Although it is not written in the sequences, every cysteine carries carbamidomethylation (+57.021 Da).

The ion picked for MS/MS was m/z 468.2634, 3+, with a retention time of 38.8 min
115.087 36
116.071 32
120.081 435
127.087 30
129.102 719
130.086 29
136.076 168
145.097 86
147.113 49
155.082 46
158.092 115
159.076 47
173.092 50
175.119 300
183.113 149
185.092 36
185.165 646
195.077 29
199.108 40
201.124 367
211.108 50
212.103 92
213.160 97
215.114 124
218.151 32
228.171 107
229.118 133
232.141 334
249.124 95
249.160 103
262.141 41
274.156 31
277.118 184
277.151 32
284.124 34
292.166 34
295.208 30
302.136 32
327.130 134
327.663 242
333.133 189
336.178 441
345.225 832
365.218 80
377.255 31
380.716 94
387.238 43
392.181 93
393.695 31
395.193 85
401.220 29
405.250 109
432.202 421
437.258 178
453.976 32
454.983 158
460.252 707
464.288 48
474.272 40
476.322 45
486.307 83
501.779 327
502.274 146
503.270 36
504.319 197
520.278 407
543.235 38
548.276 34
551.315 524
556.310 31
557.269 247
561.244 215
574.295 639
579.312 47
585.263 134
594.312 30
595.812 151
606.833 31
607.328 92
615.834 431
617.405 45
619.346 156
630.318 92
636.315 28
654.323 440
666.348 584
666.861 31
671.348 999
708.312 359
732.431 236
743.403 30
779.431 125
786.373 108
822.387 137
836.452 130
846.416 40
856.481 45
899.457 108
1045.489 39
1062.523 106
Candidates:
  LVKYLDPNDLGR - 99%
Modifications: none; Calculated monoisotopic mass: 1401.7616 Da; Error: +4.8 ppm; Bonds covered: 10 of 11; Protein's organism: Homo sapiens
Ion assignments: 175.119 y1 | 232.141 y2 | 345.225 y3 | 460.252 y4 | 574.295 y5 | 671.348 y6 | 336.178 y6^2+ | 786.373 y7 | 393.695 y7^2+ | 899.457 y8 | 1062.523 y9 | 595.812 y10^2+ | 213.160 b2 | 504.319 b4 | 617.405 b5 | 732.431 b6 | 158.092 y1-NH3 | 215.114 y2-NH3 | 557.269 y5-NH3 | 654.323 y6-NH3 | 327.663 y6-NH3^2+ | 1045.489 y9-NH3 | 486.307 b4-H2O | 185.165 a2 | 476.322 a4 | 201.124 internal LD-CO | 212.103 internal PN | 228.171 internal VK | 229.118 internal LD | 292.166 internal KY | 327.130 internal DPN | 392.181 internal YLD | 405.250 internal KYL | 520.278 internal KYLD | 136.076 imm Y

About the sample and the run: Source species: Homo sapiens. Digestion of the proteins employed trypsin. Method used for fragmentation: HCD.